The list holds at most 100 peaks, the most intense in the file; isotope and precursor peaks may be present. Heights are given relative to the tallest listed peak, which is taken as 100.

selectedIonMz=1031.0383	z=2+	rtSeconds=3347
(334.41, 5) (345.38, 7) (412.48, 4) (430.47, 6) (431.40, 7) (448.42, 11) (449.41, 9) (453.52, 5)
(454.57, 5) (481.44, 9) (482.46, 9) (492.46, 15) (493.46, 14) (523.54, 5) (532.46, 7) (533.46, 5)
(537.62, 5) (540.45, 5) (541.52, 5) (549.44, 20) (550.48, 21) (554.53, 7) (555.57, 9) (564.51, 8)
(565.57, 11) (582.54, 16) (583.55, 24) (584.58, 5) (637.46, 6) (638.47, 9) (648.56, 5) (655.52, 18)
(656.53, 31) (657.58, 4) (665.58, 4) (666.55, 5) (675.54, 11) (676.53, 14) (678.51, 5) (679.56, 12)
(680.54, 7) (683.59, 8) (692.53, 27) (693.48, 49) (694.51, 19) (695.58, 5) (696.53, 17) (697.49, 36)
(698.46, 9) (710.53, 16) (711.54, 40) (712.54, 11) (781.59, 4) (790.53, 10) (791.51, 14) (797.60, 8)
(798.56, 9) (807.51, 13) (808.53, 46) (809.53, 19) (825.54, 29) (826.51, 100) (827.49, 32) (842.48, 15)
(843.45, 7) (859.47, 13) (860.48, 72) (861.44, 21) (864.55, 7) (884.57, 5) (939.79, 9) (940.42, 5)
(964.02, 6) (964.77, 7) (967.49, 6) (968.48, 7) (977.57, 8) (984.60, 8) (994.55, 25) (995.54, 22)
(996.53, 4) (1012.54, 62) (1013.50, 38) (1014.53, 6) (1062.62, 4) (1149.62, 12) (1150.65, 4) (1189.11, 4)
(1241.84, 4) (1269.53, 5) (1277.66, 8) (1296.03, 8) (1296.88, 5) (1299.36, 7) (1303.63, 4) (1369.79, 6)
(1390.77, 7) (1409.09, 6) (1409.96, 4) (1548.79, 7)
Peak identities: 692.53 y6, 884.57 a10, 1062.62 y9, 1149.62 y10, 1150.65 y10 M+1, 1241.84 b13, 1277.66 y11, 1369.79 b14, 1390.77 y12, 1548.79 y14
Leading candidate: ALAASVSALQSELQSELDTK
Probability: 90%
Calculated monoisotopic mass: 2060.0637 Da
Explained intensity: 6%
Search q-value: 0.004
Protein: Uncharacterized protein (CHLRE_03g161550v5, A8IFZ1)
Protein positions: 171-190
Taxon: Chlamydomonas reinhardtii
Order not fixed by the main ion series: A1-V6, S7-A8, E12-L13, S15-K20

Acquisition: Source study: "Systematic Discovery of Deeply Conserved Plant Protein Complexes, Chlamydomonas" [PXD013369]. This sample is of Chlamydomonas reinhardtii origin. Proteins were cut into peptides with trypsin. Acquired with CID fragmentation. Fragment tolerance: 0.5 m/z.